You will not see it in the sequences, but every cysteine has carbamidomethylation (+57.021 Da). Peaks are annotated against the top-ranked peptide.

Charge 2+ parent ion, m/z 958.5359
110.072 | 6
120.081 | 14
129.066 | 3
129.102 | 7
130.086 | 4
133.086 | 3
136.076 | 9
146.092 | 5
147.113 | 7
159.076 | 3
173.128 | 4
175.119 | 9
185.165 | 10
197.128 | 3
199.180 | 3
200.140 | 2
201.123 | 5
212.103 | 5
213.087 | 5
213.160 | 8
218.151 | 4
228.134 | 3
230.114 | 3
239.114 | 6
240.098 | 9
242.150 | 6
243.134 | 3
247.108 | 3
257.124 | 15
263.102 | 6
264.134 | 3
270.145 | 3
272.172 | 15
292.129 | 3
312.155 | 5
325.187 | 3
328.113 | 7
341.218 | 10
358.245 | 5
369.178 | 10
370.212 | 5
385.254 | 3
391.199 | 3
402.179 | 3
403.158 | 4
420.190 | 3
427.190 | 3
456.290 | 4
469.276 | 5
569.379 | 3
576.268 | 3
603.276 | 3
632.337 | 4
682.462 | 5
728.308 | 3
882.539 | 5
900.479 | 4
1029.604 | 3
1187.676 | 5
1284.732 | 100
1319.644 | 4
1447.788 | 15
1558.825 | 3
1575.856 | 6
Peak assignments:
175.119  y1 +R
272.172  y2 +P
385.254  y3 +I
456.290  y4 +A
569.379  y5 +L
682.462  y6 +I
882.539  y8 +AE
1029.604  y9 +F
1187.676  y11 +GT
1284.732  y12 +P
1447.788  y13 +Y
1575.856  y14 +Q
213.160  b2 +VL
341.218  b3 +Q
469.276  b4 +Q
632.337  b5 +Y
1558.825  y14-NH3
900.479  y16-NH3++
185.165  a2
159.076  GT internal
242.150  LQ internal
243.134  EI internal
257.124  QQ internal
264.134  QY-CO internal
292.129  QY internal
420.190  QQY internal
603.276  PGTFAE internal
120.081  immonium F
136.076  immonium Y
Call: VLQQYPGTFAEILAIPR (prob. 99%)
Formula: C90H142N22O24; Share of listed intensity explained: 64%; Bond coverage: 13 of 16; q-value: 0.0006; Protein: Speckle targeted PIP5K1A-regulated poly(A) polymerase isoform X1 (LOC118267519, A0A9R0DN65); Taxon: Spodoptera frugiperda; Residues the ladder does not order: V1-L2, G7-T8, A10-E11

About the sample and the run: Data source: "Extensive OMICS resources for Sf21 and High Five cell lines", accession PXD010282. The study's record names Spodoptera frugiperda and Trichoplusia ni. The sample: strain: Sf21; material: cells; extract: tryptic peptides, high pH reversed-phase prefractionated; method: MaxQuant Andromeda peak list, HCD FTMS. The protein sample was treated with trypsin for digestion. Note that fragments of known charge are reported as if singly charged.